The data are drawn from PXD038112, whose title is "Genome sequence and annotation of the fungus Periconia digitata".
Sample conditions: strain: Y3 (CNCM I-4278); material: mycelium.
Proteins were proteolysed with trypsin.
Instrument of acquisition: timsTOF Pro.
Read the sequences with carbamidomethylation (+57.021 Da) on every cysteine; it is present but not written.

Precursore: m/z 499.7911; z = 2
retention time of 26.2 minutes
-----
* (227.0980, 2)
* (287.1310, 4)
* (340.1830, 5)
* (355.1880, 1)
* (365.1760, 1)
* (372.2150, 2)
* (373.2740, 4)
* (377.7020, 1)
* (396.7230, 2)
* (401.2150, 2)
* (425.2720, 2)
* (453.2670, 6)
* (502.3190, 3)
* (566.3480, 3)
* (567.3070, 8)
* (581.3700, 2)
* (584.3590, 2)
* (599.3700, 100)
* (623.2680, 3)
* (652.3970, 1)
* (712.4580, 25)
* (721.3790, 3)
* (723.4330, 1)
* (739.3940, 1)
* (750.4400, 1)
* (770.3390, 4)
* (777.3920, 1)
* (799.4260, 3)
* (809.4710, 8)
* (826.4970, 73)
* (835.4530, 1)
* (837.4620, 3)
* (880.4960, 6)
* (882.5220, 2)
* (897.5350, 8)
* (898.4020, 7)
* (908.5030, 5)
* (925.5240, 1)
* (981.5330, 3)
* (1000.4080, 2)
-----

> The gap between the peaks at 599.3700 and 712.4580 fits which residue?
gap=113.0880; residue=leucine or isoleucine (L/I); residue mass=113.0841

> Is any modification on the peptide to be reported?
The answer is no.

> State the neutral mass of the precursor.
The calculation (m/z − 1.00728) × 2 returns 997.568 Da.

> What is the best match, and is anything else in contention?
TANIPELIK 99%

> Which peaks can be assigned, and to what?
287.1310 -> b3, 340.1830 -> internal IPE, 373.2740 -> y3, 453.2670 -> internal IPEL, 502.3190 -> y4, 581.3700 -> y5-H2O, 599.3700 -> y5, 712.4580 -> y6, 721.3790 -> b7-H2O, 739.3940 -> b7, 809.4710 -> y7-NH3, 826.4970 -> y7, 835.4530 -> b8-NH3, 880.4960 -> y8-NH3, 897.5350 -> y8

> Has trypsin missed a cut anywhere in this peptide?
Missed cleavages: none.

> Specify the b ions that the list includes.
b3 and b7.

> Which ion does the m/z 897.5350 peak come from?
Ion: y8. m/z: 897.5350. Corresponds to the last 8 residues (ANIPELIK), charge 1+.

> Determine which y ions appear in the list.
y3, y4, y5, y6, y7 and y8.